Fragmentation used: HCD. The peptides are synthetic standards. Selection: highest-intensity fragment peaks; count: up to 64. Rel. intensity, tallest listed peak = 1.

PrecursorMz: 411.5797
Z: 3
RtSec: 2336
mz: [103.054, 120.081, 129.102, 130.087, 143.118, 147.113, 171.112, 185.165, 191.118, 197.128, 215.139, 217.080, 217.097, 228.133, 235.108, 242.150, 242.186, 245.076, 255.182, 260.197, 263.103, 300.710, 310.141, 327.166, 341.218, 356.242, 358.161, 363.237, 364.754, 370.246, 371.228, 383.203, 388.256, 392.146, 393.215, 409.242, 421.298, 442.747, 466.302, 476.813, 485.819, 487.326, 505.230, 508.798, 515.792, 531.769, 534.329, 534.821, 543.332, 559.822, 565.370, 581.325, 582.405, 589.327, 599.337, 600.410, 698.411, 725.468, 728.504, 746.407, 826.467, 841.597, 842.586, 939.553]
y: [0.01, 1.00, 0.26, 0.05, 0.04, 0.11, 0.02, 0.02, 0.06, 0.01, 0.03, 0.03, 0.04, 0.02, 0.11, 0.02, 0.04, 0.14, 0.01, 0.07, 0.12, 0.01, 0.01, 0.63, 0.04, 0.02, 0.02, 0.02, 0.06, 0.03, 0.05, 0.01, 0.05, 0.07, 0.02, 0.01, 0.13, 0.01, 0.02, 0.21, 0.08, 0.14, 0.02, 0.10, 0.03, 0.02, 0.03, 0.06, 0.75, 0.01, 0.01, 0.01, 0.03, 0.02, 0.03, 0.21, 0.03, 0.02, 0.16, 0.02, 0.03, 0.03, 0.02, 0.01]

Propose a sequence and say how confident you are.
FDEIKLVQIK
Match confidence: very strong, 99%

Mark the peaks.
120.081 imm. F, 129.102 y1-H2O, 130.087 y1-NH3, 147.113 y1, 217.080 int DE-CO, 228.133 int VQ, 235.108 a2, 242.150 int QI, 242.186 y2-H2O, 245.076 int DE, 260.197 y2, 263.103 b2, 300.710 y5²⁺, 341.218 int LVQ, 356.242 y6-NH3²⁺, 358.161 int DEI, 364.754 y6²⁺, 370.246 y3-H2O, 371.228 y3-NH3, 388.256 y3, 392.146 b3, 421.298 y7²⁺, 476.813 y8-H2O²⁺, 485.819 y8²⁺, 487.326 y4, 505.230 b4, 534.329 y9-H2O²⁺, 534.821 y9-NH3²⁺, 543.332 y9²⁺, 600.410 y5, 728.504 y6, 746.407 b6